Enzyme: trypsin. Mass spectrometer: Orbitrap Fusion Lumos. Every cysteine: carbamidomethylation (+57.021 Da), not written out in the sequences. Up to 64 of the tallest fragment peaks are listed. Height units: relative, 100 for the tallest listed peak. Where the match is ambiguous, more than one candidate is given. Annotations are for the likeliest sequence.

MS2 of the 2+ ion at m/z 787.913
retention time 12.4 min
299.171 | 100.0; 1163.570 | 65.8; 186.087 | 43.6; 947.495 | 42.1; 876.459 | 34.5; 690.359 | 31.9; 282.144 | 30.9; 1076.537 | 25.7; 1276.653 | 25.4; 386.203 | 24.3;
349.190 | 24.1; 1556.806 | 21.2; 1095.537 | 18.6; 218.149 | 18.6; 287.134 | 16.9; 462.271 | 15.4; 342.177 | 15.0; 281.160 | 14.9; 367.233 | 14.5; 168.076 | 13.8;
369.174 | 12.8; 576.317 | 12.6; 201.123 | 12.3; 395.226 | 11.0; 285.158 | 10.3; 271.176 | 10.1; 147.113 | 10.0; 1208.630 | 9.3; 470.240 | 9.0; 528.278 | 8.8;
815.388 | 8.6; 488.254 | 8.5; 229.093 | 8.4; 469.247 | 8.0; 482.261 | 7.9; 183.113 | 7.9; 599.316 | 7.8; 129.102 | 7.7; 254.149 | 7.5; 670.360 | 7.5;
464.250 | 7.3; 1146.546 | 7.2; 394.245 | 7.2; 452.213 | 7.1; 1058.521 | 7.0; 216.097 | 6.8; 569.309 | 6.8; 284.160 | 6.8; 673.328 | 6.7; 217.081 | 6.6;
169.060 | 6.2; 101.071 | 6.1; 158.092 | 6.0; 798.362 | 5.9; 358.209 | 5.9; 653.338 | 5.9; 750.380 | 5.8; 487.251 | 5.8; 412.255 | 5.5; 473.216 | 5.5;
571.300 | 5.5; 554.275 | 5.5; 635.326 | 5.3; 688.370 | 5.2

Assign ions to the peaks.
101.07 is a1 | 129.10 is y1-H2O | 147.11 is y1 | 158.09 is a2 | 168.08 is b2-H2O | 169.06 is b2-NH3 | 186.09 is b2 | 201.12 is y2-NH3 | 217.08 is internal-SE | 218.15 is y2 | 229.09 is internal-NN | 271.18 is a3 | 281.16 is b3-H2O | 282.14 is b3-NH3 | 299.17 is b3 | 342.18 is internal-NNL | 349.19 is y3 | 394.25 is b4-H2O | 412.26 is b4 | 462.27 is y4 | 473.22 is internal-NNLM | 482.26 is b5-NH3 | 576.32 is y5 | 673.33 is y6-NH3 | 690.36 is y6 | 876.46 is y8 | 947.50 is y9 | 1058.52 is y10-H2O | 1076.54 is y10 | 1095.54 is b11-H2O | 1146.55 is y11-NH3 | 1163.57 is y11 | 1208.63 is b12-H2O | 1276.65 is y12

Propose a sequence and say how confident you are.
- QGLLSEASVNNLMAK	very high, 99%